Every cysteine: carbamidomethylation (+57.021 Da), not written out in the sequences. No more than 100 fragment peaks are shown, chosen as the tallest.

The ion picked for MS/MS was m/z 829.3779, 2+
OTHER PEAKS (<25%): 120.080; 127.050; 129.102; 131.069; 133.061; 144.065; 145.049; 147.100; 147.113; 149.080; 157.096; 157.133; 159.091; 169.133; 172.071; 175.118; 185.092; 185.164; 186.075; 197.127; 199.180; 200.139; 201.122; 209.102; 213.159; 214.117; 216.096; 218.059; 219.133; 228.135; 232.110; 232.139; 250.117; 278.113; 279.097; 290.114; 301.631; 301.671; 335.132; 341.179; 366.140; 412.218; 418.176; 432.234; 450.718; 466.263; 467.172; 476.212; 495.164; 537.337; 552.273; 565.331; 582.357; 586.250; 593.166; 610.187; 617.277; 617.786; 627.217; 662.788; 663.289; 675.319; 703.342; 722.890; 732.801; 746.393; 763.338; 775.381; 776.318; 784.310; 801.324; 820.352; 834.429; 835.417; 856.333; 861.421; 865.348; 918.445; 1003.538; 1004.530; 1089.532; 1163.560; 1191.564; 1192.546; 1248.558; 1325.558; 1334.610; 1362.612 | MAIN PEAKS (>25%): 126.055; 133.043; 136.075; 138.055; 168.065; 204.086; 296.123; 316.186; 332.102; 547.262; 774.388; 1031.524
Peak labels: 133.061: y1 +N | 296.123: y2 +Y | 627.217: y5 +CGN | 432.234: b3 +RFQ | 547.262: b4 +D | 675.319: b5 +Q | 774.388: b6 +V | 861.421: b7 +S | 918.445: b8 +G | 1031.524: b9 +L | 1191.564: b10 +C | 1362.612: b12 +GN | 763.338: b13++ +Y | 278.113: y2-H2O | 279.097: y2-NH3 | 610.187: y5-NH3 | 450.718: b8-H2O++ | 746.393: a6 | 1163.560: a10 | 332.102: int. CGN | 335.132: int. GNY | 418.176: int. SGLC | 495.164: int. CGNY | 120.080: F immonium | 133.043: C(cam) immonium | 136.075: Y immonium
Possible peptides:
  RFQDQVSGLCGNYN, 99%
Modified residues: only the fixed ones | Monoisotopic mass: 1656.7315 Da | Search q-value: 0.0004 | Protein match: Mucin-2 (Fcgbpl1, E9PVG8) | Position in protein: 186-199 | Specificity: one end was not made by the enzyme | Residues whose order the peaks leave open: R1-Q3, G11-N12

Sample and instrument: Sample: Mus musculus. Sample details: material: prostate tissue small extracellular vesicles; extract: ultracentrifugation with iodixanol density cushion. The digest was prepared with trypsin. Spectra were recorded on Q Exactive HF using HCD fragmentation.